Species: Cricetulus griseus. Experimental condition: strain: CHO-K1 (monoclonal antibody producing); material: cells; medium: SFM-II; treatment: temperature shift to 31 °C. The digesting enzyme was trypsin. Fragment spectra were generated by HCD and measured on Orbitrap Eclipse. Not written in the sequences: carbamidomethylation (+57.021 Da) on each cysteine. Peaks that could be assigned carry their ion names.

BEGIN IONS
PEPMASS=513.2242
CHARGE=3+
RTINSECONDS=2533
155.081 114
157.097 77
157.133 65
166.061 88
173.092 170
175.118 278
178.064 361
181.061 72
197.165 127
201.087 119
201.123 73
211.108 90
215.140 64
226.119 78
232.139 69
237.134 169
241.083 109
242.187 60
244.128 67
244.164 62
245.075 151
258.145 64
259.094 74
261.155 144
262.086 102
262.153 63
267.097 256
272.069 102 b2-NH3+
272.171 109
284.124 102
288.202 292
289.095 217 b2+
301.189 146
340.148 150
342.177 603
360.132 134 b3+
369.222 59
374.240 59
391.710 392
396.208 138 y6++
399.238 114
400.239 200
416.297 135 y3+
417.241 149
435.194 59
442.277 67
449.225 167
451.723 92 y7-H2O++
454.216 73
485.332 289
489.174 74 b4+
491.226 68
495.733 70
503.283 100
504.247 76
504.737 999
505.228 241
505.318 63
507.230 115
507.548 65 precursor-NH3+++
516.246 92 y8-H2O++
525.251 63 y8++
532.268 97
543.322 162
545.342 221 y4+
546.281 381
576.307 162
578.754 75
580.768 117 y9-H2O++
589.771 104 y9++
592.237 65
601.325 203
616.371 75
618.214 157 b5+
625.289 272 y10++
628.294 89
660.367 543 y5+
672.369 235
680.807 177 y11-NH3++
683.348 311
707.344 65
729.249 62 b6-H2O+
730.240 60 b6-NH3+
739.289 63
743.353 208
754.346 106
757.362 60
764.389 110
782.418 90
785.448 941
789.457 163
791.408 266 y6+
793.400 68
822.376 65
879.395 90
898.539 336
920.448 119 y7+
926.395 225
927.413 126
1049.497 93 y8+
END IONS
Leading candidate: CQAEEEMDEIRK
P(correct): 99%
Close rivals: n/a
Chemical formula: C60H100N18O25S2; Monoisotopic mass: 1536.6548 Da; Precursor mass error: -2.6 ppm; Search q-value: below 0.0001; Neutral mass: 1536.651 Da; Order taken from the database: C1-Q2, I10-K12